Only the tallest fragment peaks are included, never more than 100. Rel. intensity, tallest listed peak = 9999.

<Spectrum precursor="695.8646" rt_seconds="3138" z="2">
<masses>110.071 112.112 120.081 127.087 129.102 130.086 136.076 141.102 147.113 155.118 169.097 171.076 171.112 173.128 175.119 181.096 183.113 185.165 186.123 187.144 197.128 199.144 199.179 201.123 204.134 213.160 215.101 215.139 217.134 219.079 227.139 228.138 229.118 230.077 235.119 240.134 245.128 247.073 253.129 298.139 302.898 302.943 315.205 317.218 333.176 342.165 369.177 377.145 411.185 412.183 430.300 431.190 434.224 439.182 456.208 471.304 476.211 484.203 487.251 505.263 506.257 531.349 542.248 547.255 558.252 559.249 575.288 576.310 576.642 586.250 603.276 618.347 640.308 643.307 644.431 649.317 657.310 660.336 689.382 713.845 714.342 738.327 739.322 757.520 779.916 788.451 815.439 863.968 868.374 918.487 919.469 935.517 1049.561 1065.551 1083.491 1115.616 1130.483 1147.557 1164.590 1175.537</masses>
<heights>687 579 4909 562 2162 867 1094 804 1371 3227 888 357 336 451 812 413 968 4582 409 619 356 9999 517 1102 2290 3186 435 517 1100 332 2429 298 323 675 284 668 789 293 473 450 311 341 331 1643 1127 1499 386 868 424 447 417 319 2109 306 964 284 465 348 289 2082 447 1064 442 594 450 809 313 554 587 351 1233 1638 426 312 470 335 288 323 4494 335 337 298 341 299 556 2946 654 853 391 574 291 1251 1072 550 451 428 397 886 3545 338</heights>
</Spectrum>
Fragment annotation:
ion	m/z
y1 +K	147.11
y3 +GE	333.18
y4 +T	434.22
y5 +A	505.26
y6 +L	618.35
y7 +A	689.38
y8 +V	788.45
y9 +F	935.52
y10 +N	1049.56
y11 +D	1164.59
b2 +(+26)-TV	227.14
b3 +D	342.17
b4 +N	456.21
b5 +F	603.28
y1-H2O	129.10
y1-NH3	130.09
y5-H2O	487.25
y9-NH3	918.49
y11-NH3	1147.56
b4-NH3	439.18
b5-NH3	586.25
a2	199.14
int. VA	171.11
int. VD	215.10
int. DN	230.08
int. DNF	377.15
int. VDNF	476.21
Imm-F	120.08
Suggested sequence: (+26)-TVDNFVALATGEK
P(correct): 65%

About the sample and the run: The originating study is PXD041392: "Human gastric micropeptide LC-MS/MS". Sample species: Homo sapiens. Proteolytic enzyme: trypsin. Instrument used: Orbitrap Fusion Lumos. Fragmentation used: HCD.